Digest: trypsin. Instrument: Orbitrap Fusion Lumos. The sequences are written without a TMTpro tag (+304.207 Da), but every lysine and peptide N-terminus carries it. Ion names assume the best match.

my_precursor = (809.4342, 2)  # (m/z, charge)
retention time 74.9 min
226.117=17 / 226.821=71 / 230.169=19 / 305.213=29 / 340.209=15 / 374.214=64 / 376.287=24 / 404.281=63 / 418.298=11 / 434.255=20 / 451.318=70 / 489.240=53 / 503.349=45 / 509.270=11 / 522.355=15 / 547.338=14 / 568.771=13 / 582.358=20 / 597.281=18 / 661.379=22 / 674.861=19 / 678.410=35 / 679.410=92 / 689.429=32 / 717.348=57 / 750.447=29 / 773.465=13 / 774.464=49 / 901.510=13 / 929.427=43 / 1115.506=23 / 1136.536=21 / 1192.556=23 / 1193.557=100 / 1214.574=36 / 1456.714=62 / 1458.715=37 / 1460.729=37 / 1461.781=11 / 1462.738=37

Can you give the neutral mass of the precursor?
1616.854 Da, found by subtracting 1.00728 from the m/z and multiplying the difference by 2.

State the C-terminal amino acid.
R (arginine).

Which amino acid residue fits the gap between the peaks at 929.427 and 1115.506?
A gap of 186.079 fits tryptophan (W), residue mass 186.079.

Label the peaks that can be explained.
tag ion	305.213
y3	374.214
a1	376.287
b1	404.281
y4	489.240
b2	503.349
b3	689.429
y6	717.348
b5	901.510
y8	929.427
y9	1115.506
y10	1214.574

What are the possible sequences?
VVWPDLDDAQR
P(correct): 0.99
Not ruled out: none

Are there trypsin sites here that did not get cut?
Missed sites: 0.

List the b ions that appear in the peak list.
b1, b2, b3 and b5.

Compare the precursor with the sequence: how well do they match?
The theoretical m/z is 809.4314, which gives an error of +3.4 ppm.

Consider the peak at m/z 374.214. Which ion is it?
Peak m/z 374.214 -> y3: the last 3 residues (AQR), charge 1+.